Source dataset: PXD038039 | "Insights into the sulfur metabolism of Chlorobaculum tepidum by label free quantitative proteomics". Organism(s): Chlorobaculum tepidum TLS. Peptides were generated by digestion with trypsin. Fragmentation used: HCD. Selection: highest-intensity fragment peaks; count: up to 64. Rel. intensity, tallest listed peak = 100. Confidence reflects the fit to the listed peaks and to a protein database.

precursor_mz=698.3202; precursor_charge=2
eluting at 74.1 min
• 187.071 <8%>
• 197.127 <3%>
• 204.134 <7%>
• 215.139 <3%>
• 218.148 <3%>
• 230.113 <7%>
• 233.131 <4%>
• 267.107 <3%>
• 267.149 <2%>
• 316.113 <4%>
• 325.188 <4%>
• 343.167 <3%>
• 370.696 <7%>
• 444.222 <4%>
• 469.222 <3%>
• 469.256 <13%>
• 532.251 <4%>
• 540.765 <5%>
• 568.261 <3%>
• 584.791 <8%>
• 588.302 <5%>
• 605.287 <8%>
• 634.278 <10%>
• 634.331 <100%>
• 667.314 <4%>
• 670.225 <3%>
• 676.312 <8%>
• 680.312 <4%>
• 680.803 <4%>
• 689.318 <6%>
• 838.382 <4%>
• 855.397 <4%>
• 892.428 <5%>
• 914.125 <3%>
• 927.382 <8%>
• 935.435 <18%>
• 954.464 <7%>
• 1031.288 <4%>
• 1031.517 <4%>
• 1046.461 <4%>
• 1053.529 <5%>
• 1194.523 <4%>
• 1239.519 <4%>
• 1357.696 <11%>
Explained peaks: y3 at 469.256, y5++ at 370.696, y8++ at 540.765, y9++ at 605.287, b2 at 187.071, b3 at 316.113, b8 at 927.382, y6-NH3 at 838.382, y7-NH3 at 935.435, y8-NH3++ at 532.251, parent-H2O++ at 689.318
Likeliest peptide: GEEQPDRDFFR 99%
Modifications: none | Molecular formula: C60H86N18O21 | Theoretical neutral mass: 1394.6215 Da | Bonds covered: 4 of 10 | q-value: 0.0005 | Protein's organism: Chlorobaculum tepidum